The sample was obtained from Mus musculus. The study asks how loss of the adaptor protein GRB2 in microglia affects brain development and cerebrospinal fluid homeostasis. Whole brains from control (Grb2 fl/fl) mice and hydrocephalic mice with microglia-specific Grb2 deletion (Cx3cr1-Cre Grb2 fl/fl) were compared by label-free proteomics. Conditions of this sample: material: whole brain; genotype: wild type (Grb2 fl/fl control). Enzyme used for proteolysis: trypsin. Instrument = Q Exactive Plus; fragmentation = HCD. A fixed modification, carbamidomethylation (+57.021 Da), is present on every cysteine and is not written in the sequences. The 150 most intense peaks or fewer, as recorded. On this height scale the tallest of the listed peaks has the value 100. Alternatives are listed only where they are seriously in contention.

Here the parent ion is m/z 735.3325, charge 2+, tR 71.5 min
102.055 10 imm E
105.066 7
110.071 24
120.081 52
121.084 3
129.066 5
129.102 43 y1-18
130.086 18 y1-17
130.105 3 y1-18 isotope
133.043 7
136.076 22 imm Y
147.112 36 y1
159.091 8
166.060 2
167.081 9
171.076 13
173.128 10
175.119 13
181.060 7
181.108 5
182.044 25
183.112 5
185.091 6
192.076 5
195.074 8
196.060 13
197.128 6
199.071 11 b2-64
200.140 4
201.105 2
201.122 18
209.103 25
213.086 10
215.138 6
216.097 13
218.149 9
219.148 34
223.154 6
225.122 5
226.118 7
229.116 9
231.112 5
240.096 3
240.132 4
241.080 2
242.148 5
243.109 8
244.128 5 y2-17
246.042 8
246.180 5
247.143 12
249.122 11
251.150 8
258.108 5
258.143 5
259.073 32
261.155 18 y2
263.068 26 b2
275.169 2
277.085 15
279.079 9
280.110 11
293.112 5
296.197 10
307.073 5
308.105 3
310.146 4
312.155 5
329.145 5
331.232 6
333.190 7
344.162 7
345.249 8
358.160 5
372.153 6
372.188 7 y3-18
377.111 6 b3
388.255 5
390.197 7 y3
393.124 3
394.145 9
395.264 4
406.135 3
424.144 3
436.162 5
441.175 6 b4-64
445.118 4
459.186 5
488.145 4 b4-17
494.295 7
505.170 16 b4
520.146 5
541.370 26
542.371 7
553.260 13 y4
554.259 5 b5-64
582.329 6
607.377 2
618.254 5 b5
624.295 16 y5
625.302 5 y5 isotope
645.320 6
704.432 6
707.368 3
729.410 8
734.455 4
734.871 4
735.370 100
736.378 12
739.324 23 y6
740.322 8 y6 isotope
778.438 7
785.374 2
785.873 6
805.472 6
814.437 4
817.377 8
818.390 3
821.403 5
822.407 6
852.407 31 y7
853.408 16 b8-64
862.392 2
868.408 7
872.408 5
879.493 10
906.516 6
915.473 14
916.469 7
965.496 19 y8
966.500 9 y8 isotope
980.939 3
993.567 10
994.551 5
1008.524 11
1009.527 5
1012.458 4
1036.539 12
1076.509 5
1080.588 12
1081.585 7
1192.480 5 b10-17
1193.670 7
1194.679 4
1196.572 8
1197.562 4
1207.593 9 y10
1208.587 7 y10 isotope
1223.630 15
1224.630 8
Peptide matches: {"DM(ox)NQILDAYENK": "99%"}
Modifications: oxidation on M2
Molecular formula: C61H96N16O24S
Precursor error: +0.0 ppm
Taxon: Mus musculus
Residues the ladder does not order: D1-M2
Likely co-fragmented peptide: EM(ox)LSSTTYPVVVK, 2+, precursor 735.38. Ions: y2 246.180, b2 277.085, y3 345.249, y5 541.370, y6 704.432, y10 1080.588, y11 1193.670